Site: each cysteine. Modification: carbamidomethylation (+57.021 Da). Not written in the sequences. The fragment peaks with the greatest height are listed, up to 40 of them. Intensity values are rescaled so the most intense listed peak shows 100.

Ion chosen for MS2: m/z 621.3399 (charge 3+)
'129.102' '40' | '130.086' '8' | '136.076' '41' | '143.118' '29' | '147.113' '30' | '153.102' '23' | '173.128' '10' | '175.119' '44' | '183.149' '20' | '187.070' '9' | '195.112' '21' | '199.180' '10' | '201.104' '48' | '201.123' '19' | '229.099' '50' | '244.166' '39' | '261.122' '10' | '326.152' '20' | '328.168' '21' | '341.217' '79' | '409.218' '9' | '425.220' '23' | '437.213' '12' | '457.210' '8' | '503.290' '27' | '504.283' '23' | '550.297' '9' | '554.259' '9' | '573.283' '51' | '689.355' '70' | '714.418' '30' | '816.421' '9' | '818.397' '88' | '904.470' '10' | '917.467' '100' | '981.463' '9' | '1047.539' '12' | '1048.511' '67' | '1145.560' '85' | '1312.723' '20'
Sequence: IGELHPSLAETPLYPPK [90%]
Modified residues: none | Calculated mass: 1860.9985 Da | Precursor mass error: -0.4 ppm | Share of listed intensity explained: 32% | Organism: Mus musculus | Residues whose order the peaks leave open: I1-H5, P6-E10, P12-L13
Annotation:
147.113 → y(1)
244.166 → y(2)
341.217 → y(3)
504.283 → y(4)
714.418 → y(6)
1312.723 → y(12)
550.297 → b(5)
1047.539 → b(10)
129.102 → y(1)-H2O
130.086 → y(1)-NH3
153.102 → b(2)-H2O
143.118 → a(2)
437.213 → int. GELH
136.076 → imm(Y)

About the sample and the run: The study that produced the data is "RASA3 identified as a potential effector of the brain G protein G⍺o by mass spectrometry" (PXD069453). The sample material stems from Mus musculus. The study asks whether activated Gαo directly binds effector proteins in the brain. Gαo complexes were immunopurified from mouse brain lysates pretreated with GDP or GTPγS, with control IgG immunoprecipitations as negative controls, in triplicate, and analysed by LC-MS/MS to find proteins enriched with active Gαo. Recorded for this sample: material: whole brain lysate immunoprecipitate; treatment: anti-Gαo IP, GTPγS; dose: 100 µM nucleotide; extract: gel plug in-gel tryptic digest. Protease used: trypsin. The measurements were made on Q Exactive Plus.